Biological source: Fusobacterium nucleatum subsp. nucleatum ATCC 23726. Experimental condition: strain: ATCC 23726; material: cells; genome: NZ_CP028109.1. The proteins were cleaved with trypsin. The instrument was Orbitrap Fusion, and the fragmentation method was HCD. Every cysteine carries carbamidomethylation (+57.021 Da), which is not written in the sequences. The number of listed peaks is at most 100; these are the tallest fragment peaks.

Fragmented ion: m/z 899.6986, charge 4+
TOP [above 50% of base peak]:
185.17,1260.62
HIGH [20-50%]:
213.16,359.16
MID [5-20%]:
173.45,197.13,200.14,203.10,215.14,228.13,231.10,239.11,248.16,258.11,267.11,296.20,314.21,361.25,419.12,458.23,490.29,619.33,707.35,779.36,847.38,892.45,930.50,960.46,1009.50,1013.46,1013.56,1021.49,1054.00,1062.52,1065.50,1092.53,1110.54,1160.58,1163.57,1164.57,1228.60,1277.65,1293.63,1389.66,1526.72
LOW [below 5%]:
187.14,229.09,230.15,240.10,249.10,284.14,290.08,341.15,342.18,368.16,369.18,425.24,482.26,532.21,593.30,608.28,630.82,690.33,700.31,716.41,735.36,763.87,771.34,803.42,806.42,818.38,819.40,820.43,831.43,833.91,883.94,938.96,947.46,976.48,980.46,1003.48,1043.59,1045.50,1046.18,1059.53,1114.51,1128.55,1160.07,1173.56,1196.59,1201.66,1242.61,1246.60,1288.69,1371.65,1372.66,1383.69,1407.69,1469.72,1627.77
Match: VITEQVNNLEHVIFANFTHEPAAELCEELTK (99%)
Precursor error: -0.3 ppm
Bond coverage: 20 of 30
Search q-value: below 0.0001
Taxon: Fusobacterium nucleatum
Observed mass: 3594.765 Da
Explained peaks:
* 185.17 = a2
* 1260.62 = y11
* 213.16 = b2
* 359.16 = int. TEQ
* 248.16 = y2
* 203.10 = int. TE-28
* 231.10 = int. TE
* 1389.66 = y12
* 267.11 = int. EH
* 779.36 = y6
* 892.45 = y7
* 314.21 = b3
* 361.25 = y3
* 215.14 = int. IT
* 1021.49 = y8
* 1092.53 = y9
* 239.11 = int. TH
* 490.29 = y4
* 1054.00 = y18(2+)
* 1110.54 = y19(2+)
* 1526.72 = y13
* 1277.65 = b11
* 458.23 = int. TEQV
* 419.12 = int. CEE
* 296.20 = b3-18
* 1160.58 = y20(2+) iso1
* 619.33 = y5
* 197.13 = int. IT-18
* 1228.60 = y21(2+)
* 258.11 = int. EQ
* 200.14 = int. QV-28
* 1163.57 = y10
* 228.13 = int. QV
* 763.87 = y13(2+)
* 1372.66 = y12-18 iso1
* 1242.61 = y11-18
* 369.18 = int. EPAA
* 368.16 = int. THE
* 249.10 = int. EH-18
* 342.18 = int. QVN
* 980.46 = y17(2+)
* 1003.48 = y8-18
* 1371.65 = y12-18
* 482.26 = int. PAAEL
* 532.21 = int. ELCE
* 240.10 = int. EQ-18
* 290.08 = int. CE
* 630.82 = y11(2+)
* 1160.07 = y20(2+)
* 229.09 = int. NN
* 187.14 = int. IT-28
* 1128.55 = y29(3+)
* 341.15 = int. TEQ-18
* 425.24 = b4-18
* 1627.77 = y14
* 230.15 = y2-18
* 819.40 = y21(3+)